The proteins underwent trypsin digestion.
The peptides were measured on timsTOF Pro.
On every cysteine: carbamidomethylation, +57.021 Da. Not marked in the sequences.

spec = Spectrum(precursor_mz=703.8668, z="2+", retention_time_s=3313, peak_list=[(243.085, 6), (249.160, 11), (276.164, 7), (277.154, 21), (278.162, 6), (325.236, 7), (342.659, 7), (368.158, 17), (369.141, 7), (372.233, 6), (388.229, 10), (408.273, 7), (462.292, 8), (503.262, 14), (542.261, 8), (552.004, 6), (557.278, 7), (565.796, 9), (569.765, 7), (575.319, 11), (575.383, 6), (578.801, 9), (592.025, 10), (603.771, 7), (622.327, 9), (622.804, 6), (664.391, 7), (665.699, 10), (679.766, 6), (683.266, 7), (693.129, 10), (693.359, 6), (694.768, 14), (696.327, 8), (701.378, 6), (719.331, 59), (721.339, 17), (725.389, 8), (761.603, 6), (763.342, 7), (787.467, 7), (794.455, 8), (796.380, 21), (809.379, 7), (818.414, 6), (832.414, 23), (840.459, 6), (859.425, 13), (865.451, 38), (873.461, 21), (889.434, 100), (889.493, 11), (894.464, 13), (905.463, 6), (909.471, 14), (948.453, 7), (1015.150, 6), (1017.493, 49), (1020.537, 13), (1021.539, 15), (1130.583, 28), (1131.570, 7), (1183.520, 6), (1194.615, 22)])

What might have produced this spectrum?
YLLQGLSEDVNR
Posterior probability: 99%

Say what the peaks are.
a2 (249.16), b2 (277.15), b3-18 (372.23), y3 (388.23), y4 (503.26), y10-17^2+ (557.28), y10^2+ (565.80), b5 (575.32), y11^2+ (622.33), y6 (719.33), y7 (832.41), y8 (889.43), y9 (1017.49), y10 (1130.58)

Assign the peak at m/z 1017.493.
The peak at m/z 1017.493 belongs to y9, i.e. the last 9 residues (QGLSEDVNR), charge 1+.

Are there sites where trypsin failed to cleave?
None were missed.

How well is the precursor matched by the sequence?
The theoretical value, m/z 703.8673, yields a relative error of -0.8 ppm.

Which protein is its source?
Ubiquitin carboxyl-terminal hydrolase (EDS130_LOCUS38391, A0A815N8Z6, Adineta ricciae), residues 242 to 253; it is shared, with other genes numbering 6.